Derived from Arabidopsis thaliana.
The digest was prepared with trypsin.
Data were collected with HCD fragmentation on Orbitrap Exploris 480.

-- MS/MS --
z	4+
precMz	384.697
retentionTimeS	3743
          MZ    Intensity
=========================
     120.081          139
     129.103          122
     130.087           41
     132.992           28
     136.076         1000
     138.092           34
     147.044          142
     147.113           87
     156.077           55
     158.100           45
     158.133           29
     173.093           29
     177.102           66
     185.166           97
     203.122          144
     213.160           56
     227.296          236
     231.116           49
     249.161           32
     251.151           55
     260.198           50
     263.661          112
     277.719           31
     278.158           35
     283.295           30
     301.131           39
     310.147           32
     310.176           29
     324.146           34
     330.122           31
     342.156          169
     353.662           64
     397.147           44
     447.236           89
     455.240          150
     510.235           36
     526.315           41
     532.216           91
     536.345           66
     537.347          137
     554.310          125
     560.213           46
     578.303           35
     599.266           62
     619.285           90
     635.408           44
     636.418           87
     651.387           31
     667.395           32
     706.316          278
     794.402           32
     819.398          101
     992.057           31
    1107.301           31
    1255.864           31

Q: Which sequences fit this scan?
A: YGFHLVLSGDHYK
Estimated confidence: 99%

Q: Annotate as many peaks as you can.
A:
* 120.081 = immonium F
* 129.103 = y1-H2O
* 130.087 = y1-NH3
* 136.076 = immonium Y
* 147.113 = y1
* 185.166 = int LV-CO
* 213.160 = int LV
* 251.151 = int HL
* 301.131 = int HY
* 310.147 = y5++
* 310.176 = y2
* 342.156 = int GFH
* 353.662 = y6++
* 397.147 = int SGDH
* 447.236 = y3
* 455.240 = int GFHL
* 619.285 = y5
* 706.316 = y6
* 819.398 = y7

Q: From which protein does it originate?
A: Tetratricopeptide repeat (TPR)-like superfamily protein (TRAPPC8, F4KCR0), residues 470 to 482; number of other genes with the same peptide: 4.

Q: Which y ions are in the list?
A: y1, y2, y3, y5, y6 and y7.

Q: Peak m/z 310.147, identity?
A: The identity of the m/z 310.147 peak is y5++: the last 5 residues (GDHYK), charge 2+.

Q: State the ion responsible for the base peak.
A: mz=136.076; ion=immonium Y; description=the immonium ion of tyrosine